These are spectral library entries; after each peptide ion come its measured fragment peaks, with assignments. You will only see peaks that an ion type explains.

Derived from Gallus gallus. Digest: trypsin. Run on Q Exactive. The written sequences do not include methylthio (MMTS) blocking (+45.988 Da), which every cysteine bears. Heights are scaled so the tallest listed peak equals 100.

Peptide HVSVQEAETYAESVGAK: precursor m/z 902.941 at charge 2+
102.055 9 [imm. E]
110.072 63 [imm. H]
129.101 15 [y1-H2O]
136.076 8 [imm. Y]
147.113 11 [y1]
209.140 100 [a2]
218.150 5 [y2]
237.135 91 [b2]
275.169 24 [y3]
306.155 7 [b3-H2O]
324.167 12 [b3]
405.224 10 [b4-H2O]
423.234 5 [b4]
461.272 15 [y5]
551.295 9 [b5]
563.760 6 [b10-H2O(2+)]
590.315 9 [y6]
661.352 9 [y7]
680.335 8 [b6]
751.369 5 [b7]
824.410 7 [y8]
880.414 7 [b8]
893.924 13 [precursor-H2O(2+)]
925.467 9 [y9]
981.458 7 [b9]
1054.507 9 [y10]
1125.538 13 [y11]
1144.518 6 [b10]
1215.554 7 [b11]
1254.579 12 [y12]
1382.634 12 [y13]
1550.714 5 [y15-H2O]
1568.745 55 [y15]
1667.804 5 [y16]
Chance of being right: 99%

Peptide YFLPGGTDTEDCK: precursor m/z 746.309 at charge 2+
102.054 4 [imm. E]
120.081 23 [imm. F]
127.087 3 [internal-PG-CO]
129.101 26 [y1-H2O]
136.076 45 [imm. Y]
147.113 8 [y1]
155.082 5 [internal-PG]
283.144 100 [a2]
296.110 13 [y2]
311.139 66 [b2]
325.187 2 [internal-LPGG]
411.135 5 [y3]
428.179 11 [internal-PGGTD]
534.702 36 [y10(2+)]
591.243 4 [y11(2+)]
641.227 12 [y5]
857.299 3 [y7]
971.342 25 [y9]
1050.386 8 [y10-H2O]
1068.397 70 [y10]
1181.479 6 [y11]
Chance of being right: 99%

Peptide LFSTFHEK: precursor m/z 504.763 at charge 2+
110.072 36 [imm. H]
120.081 100 [imm. F]
147.113 16 [y1]
233.165 52 [a2]
258.145 5 [y2-H2O]
261.159 11 [b2]
276.154 5 [y2]
413.217 26 [y3]
473.214 12 [internal-STFH]
560.283 9 [y4]
661.333 7 [y5]
730.346 5 [y6-H2O]
748.362 47 [y6]
895.427 22 [y7]
Chance of being right: 99%